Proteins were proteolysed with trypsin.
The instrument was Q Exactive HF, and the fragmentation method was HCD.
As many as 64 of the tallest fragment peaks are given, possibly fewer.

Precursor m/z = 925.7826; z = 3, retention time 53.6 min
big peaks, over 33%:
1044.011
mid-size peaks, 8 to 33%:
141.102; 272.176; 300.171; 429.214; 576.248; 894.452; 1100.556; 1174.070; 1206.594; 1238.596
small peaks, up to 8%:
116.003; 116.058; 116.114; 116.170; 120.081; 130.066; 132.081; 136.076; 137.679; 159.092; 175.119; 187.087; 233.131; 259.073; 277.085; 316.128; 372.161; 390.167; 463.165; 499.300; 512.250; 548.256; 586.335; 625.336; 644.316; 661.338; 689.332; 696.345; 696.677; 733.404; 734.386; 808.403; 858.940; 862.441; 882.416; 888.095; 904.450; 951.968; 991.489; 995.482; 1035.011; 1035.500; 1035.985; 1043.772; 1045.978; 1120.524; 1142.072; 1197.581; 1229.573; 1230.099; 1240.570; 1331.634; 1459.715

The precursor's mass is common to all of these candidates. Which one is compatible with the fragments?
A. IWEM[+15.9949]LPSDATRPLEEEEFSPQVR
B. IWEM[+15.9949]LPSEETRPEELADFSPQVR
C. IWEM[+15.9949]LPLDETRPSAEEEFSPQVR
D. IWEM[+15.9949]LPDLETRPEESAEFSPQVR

A (IWEM[+15.9949]LPSDATRPLEEEEFSPQVR).

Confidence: confident
Peak annotations: y18++ at 1044.011, y21++ at 1238.596, b2 at 300.171, y19++ at 1100.556, b4 at 576.248, y20++ at 1174.070, a2 at 272.176, y15++ at 894.452, y21-CH4SO++ at 1206.594, b3 at 429.214, a5 at 661.338, internal-WEM[+15.9949] at 463.165, b5 at 689.332, internal-EM[+15.9949] at 277.085, precursor-CH4SO+++ at 904.450, y18-NH3++ at 1035.500, imm(W) at 159.092, y20-CH4SO++ at 1142.072, y17++ at 995.482, y21-H2O++ at 1229.573, y1 at 175.119, y6 at 733.404, internal-WE at 316.128, internal-EM[+15.9949]-H2O at 259.073, y18-H2O++ at 1035.011, b5-CH4SO at 625.336, y13++ at 808.403, y9 at 1120.524, y12 at 1459.715, y4 at 499.300, y7 at 862.441, a4 at 548.256, y16++ at 951.968, y22+++ at 888.095, y14++ at 858.940, y22++ at 1331.634, y5 at 586.335, y8 at 991.489, b4-CH4SO at 512.250, imm(F) at 120.081